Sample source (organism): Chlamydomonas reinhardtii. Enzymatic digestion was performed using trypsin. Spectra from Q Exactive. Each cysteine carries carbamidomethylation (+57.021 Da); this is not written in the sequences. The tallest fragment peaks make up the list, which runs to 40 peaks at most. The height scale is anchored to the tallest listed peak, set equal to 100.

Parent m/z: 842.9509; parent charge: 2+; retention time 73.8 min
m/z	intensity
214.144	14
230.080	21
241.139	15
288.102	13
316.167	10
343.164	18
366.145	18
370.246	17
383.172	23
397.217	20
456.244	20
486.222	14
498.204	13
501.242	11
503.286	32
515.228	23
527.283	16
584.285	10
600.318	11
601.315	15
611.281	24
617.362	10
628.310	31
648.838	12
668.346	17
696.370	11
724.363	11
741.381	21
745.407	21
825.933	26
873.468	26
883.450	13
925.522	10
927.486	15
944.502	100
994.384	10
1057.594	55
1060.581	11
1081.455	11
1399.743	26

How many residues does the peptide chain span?
The peptide is 14 residues long.

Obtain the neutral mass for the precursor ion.
By the relation M = (m/z − 1.00728) × 2, M is 1683.887 Da.

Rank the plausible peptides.
WVNDLLAQELDQLK
ID confidence: 99%

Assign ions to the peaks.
{"y4": 503.286, "y6 +EL": 745.407, "y7 +Q": 873.468, "y8 +A": 944.502, "y9 +L": 1057.594, "y12 +NDL": 1399.743, "b4": 515.228, "b5 +L": 628.310, "b6 +L": 741.381, "y3-18": 370.246, "y8-17": 927.486, "b3-17": 383.172, "b4-17": 498.204, "b5-17": 611.281, "b6-17": 724.363, "a5": 600.318, "NDL internal": 343.164, "NDLL internal": 456.244, "QELD internal": 486.222}

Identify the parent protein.
Malate synthase (MS1, Q6X898), residues 484 to 497.